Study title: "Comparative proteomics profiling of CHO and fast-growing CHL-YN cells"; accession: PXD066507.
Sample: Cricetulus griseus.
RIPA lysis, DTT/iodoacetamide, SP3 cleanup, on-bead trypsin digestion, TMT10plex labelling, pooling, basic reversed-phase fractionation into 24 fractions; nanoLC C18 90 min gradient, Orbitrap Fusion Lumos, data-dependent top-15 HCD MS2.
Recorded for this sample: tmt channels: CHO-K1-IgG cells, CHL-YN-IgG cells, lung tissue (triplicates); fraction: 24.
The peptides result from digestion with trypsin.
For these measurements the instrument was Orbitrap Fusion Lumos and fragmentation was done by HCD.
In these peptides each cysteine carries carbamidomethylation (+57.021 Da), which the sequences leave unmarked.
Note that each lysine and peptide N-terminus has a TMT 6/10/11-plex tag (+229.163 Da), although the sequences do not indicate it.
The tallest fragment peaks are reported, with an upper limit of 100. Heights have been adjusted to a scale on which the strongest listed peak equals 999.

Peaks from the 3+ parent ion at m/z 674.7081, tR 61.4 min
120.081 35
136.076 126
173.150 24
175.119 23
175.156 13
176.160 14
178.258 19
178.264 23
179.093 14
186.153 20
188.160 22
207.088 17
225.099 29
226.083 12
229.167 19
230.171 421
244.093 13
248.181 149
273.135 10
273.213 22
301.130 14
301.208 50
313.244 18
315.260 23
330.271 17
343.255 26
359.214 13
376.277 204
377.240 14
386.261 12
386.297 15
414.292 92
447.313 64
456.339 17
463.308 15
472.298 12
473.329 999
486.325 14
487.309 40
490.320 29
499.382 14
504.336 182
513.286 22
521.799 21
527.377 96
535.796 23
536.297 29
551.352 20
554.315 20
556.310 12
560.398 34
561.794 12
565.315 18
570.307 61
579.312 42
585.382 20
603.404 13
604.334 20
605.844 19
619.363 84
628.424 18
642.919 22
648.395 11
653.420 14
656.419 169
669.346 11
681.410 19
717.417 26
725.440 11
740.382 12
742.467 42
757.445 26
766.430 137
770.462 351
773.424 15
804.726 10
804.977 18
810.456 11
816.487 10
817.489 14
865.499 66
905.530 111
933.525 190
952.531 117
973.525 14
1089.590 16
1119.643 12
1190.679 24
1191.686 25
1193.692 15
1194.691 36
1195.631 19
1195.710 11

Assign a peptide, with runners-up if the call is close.
* ALLENYHSVFDQK, probability 0.99

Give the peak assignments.
376.277 = y1; 504.336 = y2; 619.363 = y3; 766.430 = y4; 865.499 = y5; 952.531 = y6; 1089.590 = y7; 301.208 = b1; 414.292 = b2; 527.377 = b3; 656.419 = b4; 770.462 = b5; 933.525 = b6; 535.796 = b7 2+; 579.312 = b8 2+; 486.325 = y2-H2O; 487.309 = y2-NH3; 536.297 = y7-H2O 2+; 570.307 = b8-H2O 2+; 273.213 = a1; 386.297 = a2; 499.382 = a3; 628.424 = a4; 742.467 = a5; 905.530 = a6; 207.088 = internal HS-H2O; 225.099 = internal HS; 226.083 = internal EN-H2O; 244.093 = internal EN; 273.135 = internal YH-CO; 301.130 = internal YH; 120.081 = F immonium; 136.076 = Y immonium; 230.171 = intact tag
Another precursor seems to contribute: FYEAFSK/2 at m/z 675.38, with 463.308 = y2; 669.346 = b3; 681.410 = y4; 740.382 = b4; 810.456 = y5; 973.525 = y6